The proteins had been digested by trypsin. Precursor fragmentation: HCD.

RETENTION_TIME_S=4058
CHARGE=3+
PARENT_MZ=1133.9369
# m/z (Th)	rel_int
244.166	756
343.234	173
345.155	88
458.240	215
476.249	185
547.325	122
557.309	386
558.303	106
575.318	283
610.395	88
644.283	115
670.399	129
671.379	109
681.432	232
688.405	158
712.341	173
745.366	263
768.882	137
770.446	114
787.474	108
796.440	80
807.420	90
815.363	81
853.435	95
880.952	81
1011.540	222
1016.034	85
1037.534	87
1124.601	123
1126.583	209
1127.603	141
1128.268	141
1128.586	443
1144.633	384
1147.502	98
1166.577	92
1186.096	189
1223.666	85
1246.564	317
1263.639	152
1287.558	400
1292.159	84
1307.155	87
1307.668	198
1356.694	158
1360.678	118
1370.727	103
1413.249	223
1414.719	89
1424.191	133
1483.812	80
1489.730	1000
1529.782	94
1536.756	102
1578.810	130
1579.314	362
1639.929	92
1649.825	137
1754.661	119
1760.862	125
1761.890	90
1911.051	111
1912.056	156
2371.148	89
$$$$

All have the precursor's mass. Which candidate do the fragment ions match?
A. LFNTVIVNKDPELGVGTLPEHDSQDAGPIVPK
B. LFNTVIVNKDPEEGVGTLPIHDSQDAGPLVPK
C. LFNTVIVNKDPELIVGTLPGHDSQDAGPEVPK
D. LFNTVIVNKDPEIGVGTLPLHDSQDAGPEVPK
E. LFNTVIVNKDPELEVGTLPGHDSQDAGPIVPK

A, i.e. LFNTVIVNKDPELGVGTLPEHDSQDAGPIVPK. Match counts for b and y ions: 28 for A, 21 for B, 16 for C, 22 for D and 22 for E.

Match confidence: 0.99
Annotation: 244.166: y2; 343.234: y3; 458.240: b4-H2O; 476.249: b4; 547.325: a5; 557.309: b5-H2O; 558.303: b5-NH3; 575.318: b5; 610.395: y6; 670.399: b6-H2O; 671.379: b6-NH3; 681.432: y7; 688.405: b6; 745.366: y14^2; 770.446: b7-NH3; 787.474: b7; 880.952: y17^2; 1011.540: y10; 1126.583: y11; 1127.603: b10-NH3; 1128.268: parent-NH3^3; 1128.586: y22^2; 1144.633: b10; 1186.096: y23^2; 1223.666: b11-H2O; 1263.639: y12; 1307.155: y25^2; 1307.668: y25^2 isotope; 1356.694: y26^2; 1370.727: b12; 1413.249: y27^2; 1424.191: b27^2; 1483.812: b13; 1489.730: y14; 1578.810: b30^2; 1579.314: b30^2 isotope; 1639.929: b15; 1760.862: y17; 1911.051: b18; 1912.056: b18 isotope; 2371.148: y23